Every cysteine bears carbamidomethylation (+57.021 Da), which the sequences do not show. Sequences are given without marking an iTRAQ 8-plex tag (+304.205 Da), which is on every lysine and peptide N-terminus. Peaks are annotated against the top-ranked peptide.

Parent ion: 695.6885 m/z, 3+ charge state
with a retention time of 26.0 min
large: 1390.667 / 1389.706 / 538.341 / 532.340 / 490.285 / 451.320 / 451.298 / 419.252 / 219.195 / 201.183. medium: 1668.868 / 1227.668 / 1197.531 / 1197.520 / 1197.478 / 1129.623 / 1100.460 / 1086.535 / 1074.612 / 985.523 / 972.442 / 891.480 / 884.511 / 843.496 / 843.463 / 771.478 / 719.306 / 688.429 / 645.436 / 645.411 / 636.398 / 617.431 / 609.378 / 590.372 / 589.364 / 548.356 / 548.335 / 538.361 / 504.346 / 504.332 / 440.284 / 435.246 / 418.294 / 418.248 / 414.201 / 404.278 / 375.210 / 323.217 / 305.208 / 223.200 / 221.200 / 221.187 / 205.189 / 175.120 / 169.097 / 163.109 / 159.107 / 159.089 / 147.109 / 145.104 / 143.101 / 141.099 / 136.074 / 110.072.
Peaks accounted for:
* 175.120 = y1 +R
* 418.294 = b1 +L
* 532.340 = b2 +N
* 645.436 = b3 +I
* 1668.868 = b11
* 891.480 = b12 2+ +L
* 504.346 = a2
* 617.431 = a3
* 110.072 = H immonium
* 136.074 = Y immonium
Interpretation: LNIYYDMQHSVLER
Confidence: tentative, 55%
Precursor neutral mass: 2084.044 Da

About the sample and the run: Material from Arachis hypogaea was analysed. Conditions of this sample: run type: fraction series; material: shell; extract: high-pH reversed-phase peptide fraction; itraq channels: mixed treatment conditions. Digestion protease: trypsin. Analysis was carried out on TripleTOF 5600.